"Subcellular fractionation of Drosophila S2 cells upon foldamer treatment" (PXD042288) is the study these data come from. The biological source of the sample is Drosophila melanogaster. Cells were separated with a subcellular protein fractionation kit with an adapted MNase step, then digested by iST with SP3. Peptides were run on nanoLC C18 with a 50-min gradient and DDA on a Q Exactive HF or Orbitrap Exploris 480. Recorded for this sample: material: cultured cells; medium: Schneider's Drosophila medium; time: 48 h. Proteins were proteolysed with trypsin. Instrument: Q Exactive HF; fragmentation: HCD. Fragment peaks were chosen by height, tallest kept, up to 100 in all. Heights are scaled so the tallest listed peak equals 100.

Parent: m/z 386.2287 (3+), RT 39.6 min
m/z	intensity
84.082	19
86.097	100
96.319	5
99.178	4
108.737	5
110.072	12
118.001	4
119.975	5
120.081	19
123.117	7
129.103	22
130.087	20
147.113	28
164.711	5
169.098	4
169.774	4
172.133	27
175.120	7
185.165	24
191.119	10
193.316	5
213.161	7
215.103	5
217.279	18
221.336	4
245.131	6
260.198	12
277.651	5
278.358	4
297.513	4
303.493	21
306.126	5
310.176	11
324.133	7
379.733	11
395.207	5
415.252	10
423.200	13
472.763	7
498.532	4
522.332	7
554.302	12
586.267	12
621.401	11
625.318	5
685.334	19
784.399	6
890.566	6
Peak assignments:
147.113: y1 +K
260.198: y2 +L
522.332: y4 +YV
621.401: y5 +V
379.733: y6^2 +H
415.252: y7^2 +A
472.763: y8^2 +D
213.161: b2 +LV
129.103: y1-H2O
130.087: y1-NH3
310.176: b3-H2O
185.165: a2
215.103: int VD
324.133: int DAH
423.200: int VDAH
84.082: K-NH3 immonium
86.097: L/I immonium
110.072: H immonium
Possible peptides:
1) LVDAHVYVLK (secure)
Elemental formula: C55H89N13O14 | Mass error: -0.8 ppm | Intensity explained: 57% | Bond coverage: 7 of 9